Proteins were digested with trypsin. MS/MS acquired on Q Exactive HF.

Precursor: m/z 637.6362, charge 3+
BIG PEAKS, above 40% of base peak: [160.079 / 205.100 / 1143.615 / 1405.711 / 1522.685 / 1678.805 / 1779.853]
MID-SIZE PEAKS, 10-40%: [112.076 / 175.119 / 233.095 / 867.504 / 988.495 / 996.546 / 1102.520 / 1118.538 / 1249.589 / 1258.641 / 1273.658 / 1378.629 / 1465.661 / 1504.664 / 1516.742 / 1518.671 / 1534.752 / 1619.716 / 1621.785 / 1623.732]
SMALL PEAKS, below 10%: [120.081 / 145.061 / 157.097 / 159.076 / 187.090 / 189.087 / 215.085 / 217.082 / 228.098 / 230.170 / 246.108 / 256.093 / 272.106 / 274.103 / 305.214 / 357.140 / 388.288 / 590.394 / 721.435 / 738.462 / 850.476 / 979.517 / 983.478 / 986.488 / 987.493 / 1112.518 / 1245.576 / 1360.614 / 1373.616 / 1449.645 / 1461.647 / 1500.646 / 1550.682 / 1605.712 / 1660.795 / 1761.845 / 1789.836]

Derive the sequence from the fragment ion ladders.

The precursor appears at m/z 637.6362 with charge 3+; its neutral mass is 1909.887 Da.

Here is the y series, read from the C-terminus and starting from water plus a proton (19.018):
y1 175.119: +156.101 = R
y3 738.462: +563.343 = maybe K(+304.21) + M; order not shown
y4 867.504: +129.042 = E
y5 996.546: +129.042 = E
y6 1143.615: +147.069 = F
y7 1258.641: +115.026 = D
y8 1405.711: +147.070 = F
y9 1534.752: +129.041 = E
y10 1621.785: +87.033 = S
y11 1678.805: +57.020 = G
y12 1779.853: +101.048 = T
Between the last y ion and the whole peptide (MH+): 131.04 = M

Putting the steps together: MTGSEFDFEE{563.343}R. This is not a full sequence.

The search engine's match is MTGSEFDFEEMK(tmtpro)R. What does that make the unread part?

- MK(tmtpro): calculated 563.343, observed 563.343
Whole peptide: calculated 1909.887 Da, measured 1909.887.

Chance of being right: 99%
Peaks accounted for: 120.081 = imm F; 145.061 = internal-GS; 159.076 = internal-TG; 175.119 = y1; 189.087 = internal-SE-CO; 205.100 = a2; 215.085 = b2-H2O; 217.082 = internal-SE; 228.098 = internal-TGS-H2O; 233.095 = b2; 246.108 = internal-TGS; 256.093 = internal-GSE-H2O; 272.106 = b3-H2O; 274.103 = internal-GSE; 305.214 = cleaved tag; 590.394 = y2-NH3; 721.435 = y3-NH3; 738.462 = y3; 850.476 = y4-NH3; 867.504 = y4; 979.517 = y5-NH3; 996.546 = y5; 1143.615 = y6; 1258.641 = y7; 1405.711 = y8; 1516.742 = y9-H2O; 1534.752 = y9; 1621.785 = y10; 1660.795 = y11-H2O; 1678.805 = y11; 1761.845 = y12-H2O; 1779.853 = y12